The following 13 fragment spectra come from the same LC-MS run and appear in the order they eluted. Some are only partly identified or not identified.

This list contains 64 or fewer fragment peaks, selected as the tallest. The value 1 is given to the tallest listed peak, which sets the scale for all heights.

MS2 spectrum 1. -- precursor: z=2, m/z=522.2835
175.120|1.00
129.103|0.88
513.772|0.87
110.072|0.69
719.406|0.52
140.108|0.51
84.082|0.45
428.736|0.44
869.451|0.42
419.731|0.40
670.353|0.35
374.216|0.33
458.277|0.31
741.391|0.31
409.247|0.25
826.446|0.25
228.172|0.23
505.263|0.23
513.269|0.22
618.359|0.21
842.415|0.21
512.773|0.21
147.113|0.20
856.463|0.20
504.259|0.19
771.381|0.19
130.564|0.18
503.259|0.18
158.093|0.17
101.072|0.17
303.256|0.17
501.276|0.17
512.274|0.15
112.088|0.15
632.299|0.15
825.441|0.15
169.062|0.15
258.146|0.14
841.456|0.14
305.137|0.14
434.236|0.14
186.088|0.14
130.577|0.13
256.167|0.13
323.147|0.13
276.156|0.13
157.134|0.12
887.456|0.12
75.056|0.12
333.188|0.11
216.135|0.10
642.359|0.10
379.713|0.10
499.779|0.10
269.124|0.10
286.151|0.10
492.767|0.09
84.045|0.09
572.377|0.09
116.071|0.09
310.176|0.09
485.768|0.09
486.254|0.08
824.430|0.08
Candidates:
1. K(prop)AREEAQR - 90%
PTMs: propionylation on K1; Cleavages seen: 6 of 7; Species: Homo sapiens
Fragment ions:
- 84.045: immonium E-H2O
- 101.072: immonium Q
- 112.088: immonium R-NH3
- 157.134: a(1)
- 158.093: y(1)-NH3
- 175.120: y(1)
- 228.172: a(2)
- 256.167: b(2)
- 286.151: y(2)-NH3
- 374.216: y(3)
- 503.259: y(4)
- 513.772: p-NH3 2+
- 632.299: y(5)
- 642.359: a(5)
- 670.353: b(5)
- 741.391: b(6)
- 771.381: y(6)-NH3
- 841.456: a(7)
- 842.415: y(7)-NH3
- 869.451: b(7)

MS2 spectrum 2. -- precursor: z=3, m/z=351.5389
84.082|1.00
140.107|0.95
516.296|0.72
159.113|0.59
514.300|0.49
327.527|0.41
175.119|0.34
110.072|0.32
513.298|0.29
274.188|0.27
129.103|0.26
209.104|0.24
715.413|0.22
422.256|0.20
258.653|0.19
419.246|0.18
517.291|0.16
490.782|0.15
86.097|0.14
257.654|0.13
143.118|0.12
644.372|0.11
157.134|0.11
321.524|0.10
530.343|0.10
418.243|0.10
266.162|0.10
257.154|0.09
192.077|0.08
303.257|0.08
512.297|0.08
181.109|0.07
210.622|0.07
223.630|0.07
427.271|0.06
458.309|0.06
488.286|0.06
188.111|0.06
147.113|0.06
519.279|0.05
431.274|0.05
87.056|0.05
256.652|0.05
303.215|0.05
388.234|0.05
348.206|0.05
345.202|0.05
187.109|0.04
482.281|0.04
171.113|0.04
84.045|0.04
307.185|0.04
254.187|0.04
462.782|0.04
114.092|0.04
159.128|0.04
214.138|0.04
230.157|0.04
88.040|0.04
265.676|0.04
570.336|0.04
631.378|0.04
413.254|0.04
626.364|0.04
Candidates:
1. AHKAEGK(prop)VR via the M+1 peak - 90%
PTMs: propionylation on K7; Cleavages seen: 7 of 8; Species: Homo sapiens
Fragment ions:
- 84.045: immonium E-H2O
- 84.082: immonium K-NH3
- 110.072: immonium H
- 175.119: y(1)
- 181.109: a(2)
- 209.104: b(2)
- 274.188: y(2)
- 327.527: y(8) 3+
- 345.202: p-H2O 3+
- 413.254: y(7)-H2O 2+
- 422.256: y(7) 2+
- 458.309: y(3)
- 490.782: y(8) 2+
- 626.364: y(5)-H2O
- 644.372: y(5)
- 715.413: y(6)

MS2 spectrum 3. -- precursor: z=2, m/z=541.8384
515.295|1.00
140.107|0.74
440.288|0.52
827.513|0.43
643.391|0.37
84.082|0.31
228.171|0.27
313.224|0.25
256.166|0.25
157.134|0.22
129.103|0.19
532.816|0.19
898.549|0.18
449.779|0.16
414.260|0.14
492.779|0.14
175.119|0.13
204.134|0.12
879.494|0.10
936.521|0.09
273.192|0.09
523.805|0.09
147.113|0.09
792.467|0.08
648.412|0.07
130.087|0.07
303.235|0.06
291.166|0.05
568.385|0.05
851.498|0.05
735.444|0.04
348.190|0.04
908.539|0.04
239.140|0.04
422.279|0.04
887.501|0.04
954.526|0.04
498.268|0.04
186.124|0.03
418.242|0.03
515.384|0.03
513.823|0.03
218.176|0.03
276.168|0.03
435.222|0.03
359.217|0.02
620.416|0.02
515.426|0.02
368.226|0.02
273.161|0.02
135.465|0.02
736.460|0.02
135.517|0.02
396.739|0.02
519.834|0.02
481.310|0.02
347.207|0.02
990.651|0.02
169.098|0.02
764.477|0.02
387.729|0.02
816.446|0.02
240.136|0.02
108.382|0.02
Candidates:
1. K(prop)AK(prop)KPAATR - 75%
2. (prop)-KAK(prop)KPAATR - 15%
Species: Homo sapiens
Fragment ions, taking the likeliest candidate:
- 84.082: immonium K-NH3
- 157.134: a(1)
- 169.098: int PA
- 175.119: y(1)
- 228.171: a(2)
- 239.140: b(2)-NH3
- 240.136: int PAA
- 256.166: b(2)
- 276.168: y(2)
- 313.224: int K(prop)K
- 347.207: y(3)
- 414.260: y(7) 2+
- 418.242: y(4)
- 422.279: b(3)-H2O
- 440.288: b(3)
- 449.779: y(8) 2+
- 498.268: y(5)-NH3
- 515.295: y(5)
- 568.385: b(4)
- 643.391: y(6)
- 648.412: b(5)-NH3
- 827.513: y(7)
- 898.549: y(8)

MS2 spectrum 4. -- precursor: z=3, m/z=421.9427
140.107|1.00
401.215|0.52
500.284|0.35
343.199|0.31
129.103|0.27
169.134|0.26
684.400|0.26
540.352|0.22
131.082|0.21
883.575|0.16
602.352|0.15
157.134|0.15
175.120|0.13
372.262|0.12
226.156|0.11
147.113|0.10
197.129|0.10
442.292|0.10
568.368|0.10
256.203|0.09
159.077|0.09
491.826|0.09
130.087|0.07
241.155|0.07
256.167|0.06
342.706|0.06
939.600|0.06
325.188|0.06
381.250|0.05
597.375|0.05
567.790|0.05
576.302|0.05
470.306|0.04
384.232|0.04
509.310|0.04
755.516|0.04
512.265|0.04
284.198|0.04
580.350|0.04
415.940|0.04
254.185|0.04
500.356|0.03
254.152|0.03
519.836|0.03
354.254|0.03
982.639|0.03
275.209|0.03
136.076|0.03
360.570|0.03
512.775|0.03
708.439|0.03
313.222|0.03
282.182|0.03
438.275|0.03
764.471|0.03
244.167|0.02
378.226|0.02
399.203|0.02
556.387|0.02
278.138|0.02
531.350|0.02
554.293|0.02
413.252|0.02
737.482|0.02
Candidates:
1. K(prop)PVGAAK(prop)KPKK - 40%
2. K(prop)PVGAAKK(prop)PKK - 30%
3. (prop)-KPVGAAK(prop)KPKK - 15%
Species: Homo sapiens
Fragment ions, taking the likeliest candidate:
- 129.103: y(1)-H2O
- 130.087: y(1)-NH3
- 147.113: y(1)
- 157.134: a(1)
- 254.152: int PVG
- 254.185: a(2)
- 275.209: y(2)
- 282.182: b(2)
- 325.188: int PVGA
- 354.254: y(3)-H2O
- 360.570: y(10) 3+
- 372.262: y(3)
- 381.250: b(3)
- 415.940: p-H2O 3+
- 438.275: b(4)
- 442.292: y(8) 2+
- 491.826: y(9) 2+
- 500.356: y(4)
- 509.310: b(5)
- 540.352: y(10) 2+
- 580.350: b(6)
- 755.516: y(6)
- 764.471: b(7)
- 883.575: y(8)
- 982.639: y(9)

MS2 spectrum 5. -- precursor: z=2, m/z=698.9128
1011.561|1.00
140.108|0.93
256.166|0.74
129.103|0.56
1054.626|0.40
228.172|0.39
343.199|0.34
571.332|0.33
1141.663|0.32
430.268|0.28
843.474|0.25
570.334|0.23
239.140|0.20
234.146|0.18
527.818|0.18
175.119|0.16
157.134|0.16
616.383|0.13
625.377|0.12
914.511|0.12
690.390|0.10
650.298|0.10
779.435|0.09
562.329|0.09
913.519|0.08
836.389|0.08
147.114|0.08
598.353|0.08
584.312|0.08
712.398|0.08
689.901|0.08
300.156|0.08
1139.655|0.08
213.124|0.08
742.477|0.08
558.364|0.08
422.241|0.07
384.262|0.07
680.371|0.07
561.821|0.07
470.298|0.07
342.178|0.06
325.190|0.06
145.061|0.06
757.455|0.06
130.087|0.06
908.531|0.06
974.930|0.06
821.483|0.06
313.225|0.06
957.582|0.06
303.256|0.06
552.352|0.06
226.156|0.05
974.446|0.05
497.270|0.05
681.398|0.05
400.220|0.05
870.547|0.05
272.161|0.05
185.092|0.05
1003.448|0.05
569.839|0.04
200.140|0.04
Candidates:
1. AK(prop)SPSQK(prop)KPVSK - 90%
PTMs: propionylation on K2 and propionylation on K7; Cleavages seen: 8 of 11; Species: Homo sapiens
Fragment ions:
- 129.103: y(1)-H2O
- 130.087: y(1)-NH3
- 147.114: y(1)
- 185.092: int SP
- 226.156: int KP
- 228.172: a(2)
- 234.146: y(2)
- 239.140: b(2)-NH3
- 256.166: b(2)
- 272.161: int K(prop)S
- 313.225: int K(prop)K
- 325.190: b(3)-H2O
- 343.199: b(3)
- 400.220: int SQK(prop)
- 422.241: b(4)-H2O
- 430.268: y(4)
- 497.270: int PSQK(prop)
- 527.818: y(9) 2+
- 558.364: y(5)
- 562.329: y(10)-H2O 2+
- 571.332: y(10) 2+
- 870.547: y(7)
- 957.582: y(8)
- 1054.626: y(9)
- 1141.663: y(10)

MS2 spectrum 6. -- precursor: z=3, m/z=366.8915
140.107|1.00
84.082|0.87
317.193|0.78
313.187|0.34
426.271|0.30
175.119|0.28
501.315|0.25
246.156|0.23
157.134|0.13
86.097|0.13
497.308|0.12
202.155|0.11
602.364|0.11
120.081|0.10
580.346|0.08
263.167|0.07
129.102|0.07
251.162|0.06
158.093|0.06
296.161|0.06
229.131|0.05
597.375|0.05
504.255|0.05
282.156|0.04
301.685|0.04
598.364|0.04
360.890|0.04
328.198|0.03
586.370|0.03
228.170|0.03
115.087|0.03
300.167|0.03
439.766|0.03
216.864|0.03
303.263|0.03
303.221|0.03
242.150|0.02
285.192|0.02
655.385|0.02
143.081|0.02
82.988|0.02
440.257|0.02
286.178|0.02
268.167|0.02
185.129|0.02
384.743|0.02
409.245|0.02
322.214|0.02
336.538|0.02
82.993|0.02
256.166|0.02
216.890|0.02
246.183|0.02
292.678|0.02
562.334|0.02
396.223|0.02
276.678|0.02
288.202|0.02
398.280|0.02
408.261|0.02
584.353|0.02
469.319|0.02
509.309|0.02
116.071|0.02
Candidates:
1. K(prop)QLATK(prop)AAR - 60%
2. (prop)-KQLATK(prop)AAR - 25%
Fragment ions, taking the likeliest candidate:
- 86.097: immonium L/I
- 115.087: int AA-CO
- 143.081: int AA
- 157.134: a(1)
- 158.093: y(1)-NH3
- 175.119: y(1)
- 185.129: int LA
- 228.170: int K(prop)A-CO
- 229.131: y(2)-NH3
- 242.150: int QL
- 246.156: y(2)
- 251.162: y(4) 2+
- 256.166: int K(prop)A
- 268.167: int TK(prop)-H2O
- 285.192: a(2)
- 286.178: int TK(prop)
- 292.678: y(5)-H2O 2+
- 296.161: b(2)-NH3
- 300.167: y(3)-NH3
- 301.685: y(5) 2+
- 313.187: b(2)
- 317.193: y(3)
- 328.198: y(6)-H2O 2+
- 360.890: p-H2O 3+
- 384.743: y(7)-H2O 2+
- 398.280: a(3)
- 408.261: b(3)-H2O
- 409.245: b(3)-NH3
- 426.271: b(3)
- 497.308: b(4)
- 501.315: y(4)
- 580.346: b(5)-H2O
- 584.353: y(5)-H2O
- 602.364: y(5)
- 655.385: y(6)-H2O

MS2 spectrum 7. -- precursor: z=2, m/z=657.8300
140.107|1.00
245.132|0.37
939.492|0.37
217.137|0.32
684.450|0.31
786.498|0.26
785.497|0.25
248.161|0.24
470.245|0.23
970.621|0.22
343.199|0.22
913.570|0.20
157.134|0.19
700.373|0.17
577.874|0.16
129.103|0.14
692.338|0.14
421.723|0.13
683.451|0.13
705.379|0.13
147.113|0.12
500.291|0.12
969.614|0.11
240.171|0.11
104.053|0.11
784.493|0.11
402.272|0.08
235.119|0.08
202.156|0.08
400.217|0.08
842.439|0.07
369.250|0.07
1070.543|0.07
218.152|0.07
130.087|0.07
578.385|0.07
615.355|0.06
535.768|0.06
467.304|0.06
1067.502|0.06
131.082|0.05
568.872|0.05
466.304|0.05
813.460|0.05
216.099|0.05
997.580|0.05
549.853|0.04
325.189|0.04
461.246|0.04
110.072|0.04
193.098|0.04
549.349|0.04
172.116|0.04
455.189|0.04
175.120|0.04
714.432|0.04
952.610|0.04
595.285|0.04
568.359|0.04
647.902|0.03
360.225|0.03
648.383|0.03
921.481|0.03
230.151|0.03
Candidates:
1. MLMPHSK(prop)ADTK - 85%
PTMs: propionylation on K7; Cleavages seen: 6 of 10; Species: Homo sapiens
Fragment ions:
- 104.053: immonium M
- 110.072: immonium H
- 129.103: y(1)-H2O
- 130.087: y(1)-NH3
- 147.113: y(1)
- 217.137: a(2)
- 230.151: y(2)-H2O
- 245.132: b(2)
- 248.161: y(2)
- 325.189: int SK(prop)A-H2O
- 343.199: int SK(prop)A
- 421.723: y(7) 2+
- 461.246: y(8)-H2O 2+
- 470.245: y(8) 2+
- 535.768: y(9) 2+
- 692.338: int PHSK(prop)AD
- 705.379: y(6)
- 842.439: y(7)
- 921.481: y(8)-H2O
- 939.492: y(8)
- 1067.502: b(9)

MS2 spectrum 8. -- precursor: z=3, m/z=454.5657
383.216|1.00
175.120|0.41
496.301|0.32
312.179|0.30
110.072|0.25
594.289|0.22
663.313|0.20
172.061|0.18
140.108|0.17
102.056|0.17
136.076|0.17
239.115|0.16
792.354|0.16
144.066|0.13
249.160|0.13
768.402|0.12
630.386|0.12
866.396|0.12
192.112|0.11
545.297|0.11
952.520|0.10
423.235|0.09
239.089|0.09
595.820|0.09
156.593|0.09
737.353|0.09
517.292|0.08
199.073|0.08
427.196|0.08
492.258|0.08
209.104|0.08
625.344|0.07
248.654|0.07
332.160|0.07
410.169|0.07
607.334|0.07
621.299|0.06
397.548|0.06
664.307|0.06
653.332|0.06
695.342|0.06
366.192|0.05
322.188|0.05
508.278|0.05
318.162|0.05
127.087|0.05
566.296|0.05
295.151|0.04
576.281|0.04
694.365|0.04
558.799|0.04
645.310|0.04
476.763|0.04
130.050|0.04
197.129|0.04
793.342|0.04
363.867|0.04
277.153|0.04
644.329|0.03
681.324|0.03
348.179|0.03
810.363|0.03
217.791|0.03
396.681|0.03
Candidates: no peptide assigned

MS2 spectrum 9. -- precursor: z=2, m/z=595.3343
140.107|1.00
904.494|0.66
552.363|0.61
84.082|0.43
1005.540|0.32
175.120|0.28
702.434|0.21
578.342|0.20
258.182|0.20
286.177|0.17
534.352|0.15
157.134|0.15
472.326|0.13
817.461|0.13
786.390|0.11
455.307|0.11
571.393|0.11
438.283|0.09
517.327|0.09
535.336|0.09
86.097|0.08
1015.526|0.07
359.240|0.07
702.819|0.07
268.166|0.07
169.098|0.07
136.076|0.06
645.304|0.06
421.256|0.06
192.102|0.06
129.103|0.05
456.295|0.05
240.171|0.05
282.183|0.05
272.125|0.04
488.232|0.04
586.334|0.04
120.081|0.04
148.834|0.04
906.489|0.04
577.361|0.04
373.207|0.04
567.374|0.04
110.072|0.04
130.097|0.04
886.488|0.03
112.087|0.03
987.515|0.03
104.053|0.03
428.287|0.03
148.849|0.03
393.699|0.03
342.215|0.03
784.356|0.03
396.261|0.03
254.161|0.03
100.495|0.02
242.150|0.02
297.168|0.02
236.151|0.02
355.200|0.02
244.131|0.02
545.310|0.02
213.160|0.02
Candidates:
1. K(prop)TSDMVLK(prop)R - 90%
PTMs: propionylation on K1 and propionylation on K8; Cleavages seen: 8 of 8; Species: Homo sapiens
Fragment ions:
- 86.097: immonium L/I
- 104.053: immonium M
- 112.087: immonium R-NH3
- 157.134: a(1)
- 175.120: y(1)
- 213.160: int VL
- 258.182: a(2)
- 268.166: b(2)-H2O
- 286.177: b(2)
- 342.215: y(2)-NH3
- 355.200: b(3)-H2O
- 359.240: y(2)
- 373.207: b(3)
- 472.326: y(3)
- 488.232: b(4)
- 571.393: y(4)
- 586.334: p-H2O 2+
- 702.434: y(5)
- 817.461: y(6)
- 886.488: y(7)-H2O
- 904.494: y(7)
- 1005.540: y(8)

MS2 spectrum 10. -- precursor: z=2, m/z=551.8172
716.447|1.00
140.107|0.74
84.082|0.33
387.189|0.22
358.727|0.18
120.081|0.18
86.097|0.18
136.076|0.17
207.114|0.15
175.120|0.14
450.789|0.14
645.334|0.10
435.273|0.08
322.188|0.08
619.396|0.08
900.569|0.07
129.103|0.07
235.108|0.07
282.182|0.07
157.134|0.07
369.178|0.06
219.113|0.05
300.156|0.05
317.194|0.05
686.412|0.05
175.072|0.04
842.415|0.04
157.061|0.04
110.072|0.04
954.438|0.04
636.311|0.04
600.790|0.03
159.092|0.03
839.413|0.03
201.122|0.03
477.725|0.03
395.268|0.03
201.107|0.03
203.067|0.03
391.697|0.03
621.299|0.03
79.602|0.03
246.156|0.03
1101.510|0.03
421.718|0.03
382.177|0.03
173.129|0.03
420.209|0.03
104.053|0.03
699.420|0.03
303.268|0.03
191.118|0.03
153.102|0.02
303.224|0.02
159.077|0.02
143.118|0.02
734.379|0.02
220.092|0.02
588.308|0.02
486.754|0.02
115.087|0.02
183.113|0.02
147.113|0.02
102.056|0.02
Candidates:
1. SDK(prop)PK(prop)LFR - 90%
PTMs: propionylation on K3 and propionylation on K5; Cleavages seen: 6 of 7; Species: Homo sapiens
Fragment ions:
- 86.097: immonium L/I
- 120.081: immonium F
- 175.072: a(2)
- 175.120: y(1)
- 203.067: b(2)
- 282.182: int K(prop)P
- 300.156: int DK(prop)
- 322.188: y(2)
- 358.727: y(5) 2+
- 369.178: b(3)-H2O
- 387.189: b(3)
- 395.268: int PK(prop)L
- 435.273: y(3)
- 450.789: y(6) 2+
- 619.396: y(4)
- 699.420: y(5)-NH3
- 716.447: y(5)
- 900.569: y(6)

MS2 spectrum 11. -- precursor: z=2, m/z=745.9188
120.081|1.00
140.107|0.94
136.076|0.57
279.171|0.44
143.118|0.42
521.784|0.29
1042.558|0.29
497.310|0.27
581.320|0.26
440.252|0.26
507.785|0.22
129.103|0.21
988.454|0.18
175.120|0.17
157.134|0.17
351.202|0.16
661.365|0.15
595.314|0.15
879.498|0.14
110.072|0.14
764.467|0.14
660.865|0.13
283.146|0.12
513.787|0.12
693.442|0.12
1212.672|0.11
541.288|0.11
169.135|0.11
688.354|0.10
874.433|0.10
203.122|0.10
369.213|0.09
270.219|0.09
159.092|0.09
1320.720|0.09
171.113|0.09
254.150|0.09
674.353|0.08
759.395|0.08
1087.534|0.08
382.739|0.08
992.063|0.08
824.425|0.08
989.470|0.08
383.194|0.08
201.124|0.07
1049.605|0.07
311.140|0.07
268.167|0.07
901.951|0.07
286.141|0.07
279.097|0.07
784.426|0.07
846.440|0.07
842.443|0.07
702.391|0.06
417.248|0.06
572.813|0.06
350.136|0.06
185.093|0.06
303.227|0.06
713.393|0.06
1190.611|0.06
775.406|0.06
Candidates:
1. GIPSK(prop)KPVADYFL - 60%
2. GIPSKK(prop)PVADYFL - 30%
Species: Homo sapiens
Fragment ions, taking the likeliest candidate:
- 120.081: immonium F
- 136.076: immonium Y
- 143.118: a(2)
- 171.113: b(2)
- 268.167: b(3)
- 279.171: y(2)
- 286.141: int VAD
- 350.136: int ADY
- 351.202: int PSK(prop)-H2O
- 369.213: int PSK(prop)
- 382.739: b(7) 2+
- 383.194: int PVAD
- 497.310: int PSK(prop)K
- 660.865: y(11) 2+
- 661.365: y(11) 2+ 13C
- 764.467: b(7)
- 824.425: y(7)
- 1049.605: b(10)
- 1212.672: b(11)
- 1320.720: y(11)

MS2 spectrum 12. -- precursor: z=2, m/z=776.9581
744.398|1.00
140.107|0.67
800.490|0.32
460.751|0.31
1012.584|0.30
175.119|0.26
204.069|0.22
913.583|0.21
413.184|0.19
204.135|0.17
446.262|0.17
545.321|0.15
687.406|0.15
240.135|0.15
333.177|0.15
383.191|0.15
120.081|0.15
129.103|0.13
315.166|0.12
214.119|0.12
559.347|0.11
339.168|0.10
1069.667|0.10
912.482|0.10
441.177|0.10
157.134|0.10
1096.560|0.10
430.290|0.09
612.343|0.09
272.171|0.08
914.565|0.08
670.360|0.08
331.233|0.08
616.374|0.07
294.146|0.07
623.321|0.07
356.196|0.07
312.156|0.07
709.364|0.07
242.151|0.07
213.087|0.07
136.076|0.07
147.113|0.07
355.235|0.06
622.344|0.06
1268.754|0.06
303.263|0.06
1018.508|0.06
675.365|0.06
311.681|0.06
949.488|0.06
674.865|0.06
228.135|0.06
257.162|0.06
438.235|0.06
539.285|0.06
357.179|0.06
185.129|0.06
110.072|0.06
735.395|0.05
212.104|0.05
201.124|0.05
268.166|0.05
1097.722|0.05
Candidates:
1. VGGAGNK(prop)IIQLIEGK - 90%
PTMs: propionylation on K7; Cleavages seen: 10 of 14; Species: Homo sapiens
Fragment ions:
- 129.103: a(2)
- 147.113: y(1)
- 204.135: y(2)
- 214.119: b(3)
- 315.166: y(3)-H2O
- 333.177: y(3)
- 355.235: int IIQ
- 356.196: int GNK(prop)
- 446.262: y(4)
- 545.321: b(11)-H2O 2+
- 559.347: y(5)
- 623.321: b(7)-NH3
- 687.406: y(6)
- 800.490: y(7)
- 913.583: y(8)
- 1268.754: y(11)

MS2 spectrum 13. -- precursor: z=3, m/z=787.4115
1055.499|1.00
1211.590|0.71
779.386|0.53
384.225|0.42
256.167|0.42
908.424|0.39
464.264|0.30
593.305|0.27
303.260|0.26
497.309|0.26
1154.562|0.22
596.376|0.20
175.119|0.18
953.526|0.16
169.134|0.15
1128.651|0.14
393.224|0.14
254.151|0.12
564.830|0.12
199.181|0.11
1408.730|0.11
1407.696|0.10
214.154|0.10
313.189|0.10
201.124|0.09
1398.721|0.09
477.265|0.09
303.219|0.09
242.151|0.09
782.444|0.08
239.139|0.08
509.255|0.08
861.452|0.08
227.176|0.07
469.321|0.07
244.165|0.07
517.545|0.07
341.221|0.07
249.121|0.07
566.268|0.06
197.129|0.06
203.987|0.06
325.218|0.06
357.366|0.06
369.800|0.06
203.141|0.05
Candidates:
1. AK(prop)QIVWNGPVGVFEWEAFAR - 90%
PTMs: propionylation on K2; Cleavages seen: 15 of 19; Species: Homo sapiens
Fragment ions:
- 169.134: int PV-CO
- 175.119: y(1)
- 197.129: int PV
- 214.154: int QI-CO
- 239.139: b(2)-NH3
- 242.151: int QI
- 254.151: int GPV
- 256.167: b(2)
- 313.189: int K(prop)Q
- 341.221: int QIV
- 384.225: b(3)
- 393.224: y(3)
- 464.264: y(4)
- 477.265: b(8) 2+
- 497.309: b(4)
- 593.305: y(5)
- 596.376: b(5)
- 779.386: y(6)
- 782.444: b(6)
- 908.424: y(7)
- 953.526: b(8)
- 1055.499: y(8)
- 1154.562: y(9)
- 1211.590: y(10)
- 1407.696: y(12)

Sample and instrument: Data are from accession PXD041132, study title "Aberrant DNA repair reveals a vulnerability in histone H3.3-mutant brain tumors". The sample under study is from Homo sapiens. Experimental condition: strain: U2OS; material: cells (histone gel bands from total extract). Protein cleavage by trypsin. Spectra from Q Exactive HF, fragmentation method HCD.